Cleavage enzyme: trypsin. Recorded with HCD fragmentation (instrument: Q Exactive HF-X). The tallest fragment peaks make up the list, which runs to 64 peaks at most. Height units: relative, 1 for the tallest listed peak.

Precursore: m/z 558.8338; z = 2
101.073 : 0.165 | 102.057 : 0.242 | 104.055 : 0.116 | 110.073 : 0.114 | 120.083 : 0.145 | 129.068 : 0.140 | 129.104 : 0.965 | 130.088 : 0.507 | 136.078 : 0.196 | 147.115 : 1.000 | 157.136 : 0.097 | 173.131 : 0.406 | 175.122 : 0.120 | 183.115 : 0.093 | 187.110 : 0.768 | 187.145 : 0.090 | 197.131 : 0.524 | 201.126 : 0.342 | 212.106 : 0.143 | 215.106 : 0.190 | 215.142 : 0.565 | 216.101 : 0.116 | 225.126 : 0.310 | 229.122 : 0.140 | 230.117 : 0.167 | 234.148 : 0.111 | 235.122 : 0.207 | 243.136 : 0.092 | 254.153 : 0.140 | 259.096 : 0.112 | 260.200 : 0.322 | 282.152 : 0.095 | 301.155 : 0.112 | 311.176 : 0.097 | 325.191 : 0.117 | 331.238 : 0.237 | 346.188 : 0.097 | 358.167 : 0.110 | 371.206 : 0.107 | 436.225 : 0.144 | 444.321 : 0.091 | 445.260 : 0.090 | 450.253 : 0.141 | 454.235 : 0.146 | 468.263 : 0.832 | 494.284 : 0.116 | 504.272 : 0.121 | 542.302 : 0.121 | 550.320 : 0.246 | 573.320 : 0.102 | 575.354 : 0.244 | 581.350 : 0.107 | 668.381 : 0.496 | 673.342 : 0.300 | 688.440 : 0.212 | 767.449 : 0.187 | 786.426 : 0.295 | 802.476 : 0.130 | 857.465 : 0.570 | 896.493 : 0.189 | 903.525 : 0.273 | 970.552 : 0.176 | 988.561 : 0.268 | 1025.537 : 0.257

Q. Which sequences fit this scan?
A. KGDQLMIAIK (high)

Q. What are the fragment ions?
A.
* 101.073 = imm Q
* 104.055 = imm M
* 129.104 = y1-H2O
* 130.088 = y1-NH3
* 147.115 = y1
* 260.200 = y2
* 301.155 = b3
* 331.238 = y3
* 444.321 = y4
* 542.302 = b5
* 550.320 = precursor-NH3^2
* 673.342 = b6
* 786.426 = b7
* 857.465 = b8
* 970.552 = b9
* 988.561 = y9